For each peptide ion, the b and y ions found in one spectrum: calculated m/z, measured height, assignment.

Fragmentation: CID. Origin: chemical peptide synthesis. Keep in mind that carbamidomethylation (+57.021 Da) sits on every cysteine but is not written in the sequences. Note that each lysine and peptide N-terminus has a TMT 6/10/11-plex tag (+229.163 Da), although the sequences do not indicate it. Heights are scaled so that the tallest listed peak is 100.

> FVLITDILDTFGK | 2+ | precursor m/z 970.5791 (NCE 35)
376.276 8 y1
377.239 33 b1
433.297 42 y2
476.307 50 b2
580.366 8 y3
589.391 83 b3
681.413 100 y4
702.475 83 b4
796.440 33 y5
803.523 100 b5
909.524 58 y6
918.550 83 b6
1022.608 83 y7
1031.634 42 b7
1137.635 25 y8
1144.718 25 b8
1238.683 83 y9
1259.745 75 b9
1351.767 67 y10
1360.792 17 b10
1464.851 42 y11
1563.920 25 y12
1564.882 25 b12

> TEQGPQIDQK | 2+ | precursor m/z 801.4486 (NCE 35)
331.218 8 b1
376.276 22 y1
430.756 2 y5^2
460.260 24 b2
479.282 1 y6^2
504.334 63 y2
507.793 3 y7^2
571.822 2 y8^2
588.319 22 b3
619.361 18 y3
645.341 18 b4
732.445 13 y4
742.393 9 b5
870.452 11 b6
957.557 24 y6
983.536 10 b7
1014.578 31 y7
1098.563 100 b8
1142.637 15 y8
1226.621 13 b9
1271.679 10 y9

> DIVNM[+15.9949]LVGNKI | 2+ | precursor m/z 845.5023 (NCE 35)
345.197 40 b1
458.281 40 b2
557.350 40 b3
660.424 100 y4
671.393 20 b4
759.493 40 y5
779.955 80 b10^2
872.577 20 y6
931.512 20 b6
1030.580 40 b7
1133.655 20 y8

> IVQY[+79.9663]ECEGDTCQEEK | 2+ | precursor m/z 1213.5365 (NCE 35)
343.254 7 b1
376.276 13 y1
442.323 14 b2
505.318 13 y2
569.766 3 y7^2
570.381 19 b3
634.361 8 y3
762.419 10 y4
813.411 16 b4
922.450 16 y5
928.849 2 y12^2
942.453 19 b5
1023.498 100 y6
1042.413 5 y14^2
1102.484 19 b6
1138.525 20 y7
1195.546 83 y8
1231.527 28 b7
1288.548 5 b8
1324.589 22 y9
1403.575 72 b9
1484.620 18 y10
1504.623 2 b10
1613.662 14 y11
1664.653 5 b11
1792.712 6 b12
1856.692 8 y12
1921.755 8 b13

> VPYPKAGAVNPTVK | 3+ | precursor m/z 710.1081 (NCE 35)
329.239 16 b1
376.276 6 y1
475.344 3 y2
522.336 2 b5^2
557.855 2 b6^2
576.392 2 y3
586.366 2 b7^2
589.355 2 b3
621.884 9 b8^2
671.418 10 b9^2
673.445 17 y4
728.440 18 b10^2
770.485 24 y11^2
787.488 9 y5
827.490 2 b12^2
852.016 3 y12^2
877.024 2 b13^2
886.556 5 y6
900.543 100 y13^2
1014.615 4 y8
1085.652 3 y9